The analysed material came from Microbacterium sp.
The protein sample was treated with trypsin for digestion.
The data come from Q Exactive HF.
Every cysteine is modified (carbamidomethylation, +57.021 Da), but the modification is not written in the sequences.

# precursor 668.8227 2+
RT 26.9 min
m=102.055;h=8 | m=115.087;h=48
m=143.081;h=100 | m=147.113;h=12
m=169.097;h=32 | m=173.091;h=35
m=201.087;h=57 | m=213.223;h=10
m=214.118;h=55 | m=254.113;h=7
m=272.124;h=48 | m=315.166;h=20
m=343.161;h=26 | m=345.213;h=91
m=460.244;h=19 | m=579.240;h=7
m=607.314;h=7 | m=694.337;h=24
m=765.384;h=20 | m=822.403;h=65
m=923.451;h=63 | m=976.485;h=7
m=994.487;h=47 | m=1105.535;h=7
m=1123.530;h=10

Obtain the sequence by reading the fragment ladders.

Given a precursor m/z of 668.8227 and a charge of 2+, the neutral mass equals 1335.631 Da.

Starting from water plus a proton (19.018), the y series reads from the C-terminus:
y1 147.113: +128.095 = K
y3 345.213: +198.100 = a gap (could be P + T, in either order)
y4 460.244: +115.031 = D
y5 607.314: +147.070 = F
y6 694.337: +87.023 = S
y7 765.384: +71.047 = A
y8 822.403: +57.019 = G
y9 923.451: +101.048 = T
y10 994.487: +71.036 = A
y11 1123.530: +129.043 = E
Delta (MH+ - last y): 213.11 = a gap (could be G + R, or N + V, in either order)

In the b series, reading runs from the N-terminus and begins at a proton (1.007):
b2 143.081: +142.074 = a gap consistent with A + A
b3 214.118: +71.037 = A
b4 343.161: +129.043 = E

Reading, N- to C-terminus: [gap 142.074]AEATGASFD[gap 198.100]K (unresolved stretches are given as masses).

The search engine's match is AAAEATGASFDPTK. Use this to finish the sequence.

142.074 = AA (calculated 142.074)
198.100 = PT (calculated 198.100)
Whole peptide: calculated 1335.631 Da, measured 1335.631.

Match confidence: confident
Fragment ions:
ion	m/z
immonium E	102.06
a2	115.09
b2	143.08
y1	147.11
int AT	173.09
int AE	201.09
b3	214.12
int AAE-H2O	254.11
int AAE	272.12
a4	315.17
b4	343.16
y3	345.21
y4	460.24
y5	607.31
y6	694.34
y7	765.38
y8	822.40
y9	923.45
y10-H2O	976.49
y10	994.49
y11-H2O	1105.54
y11	1123.53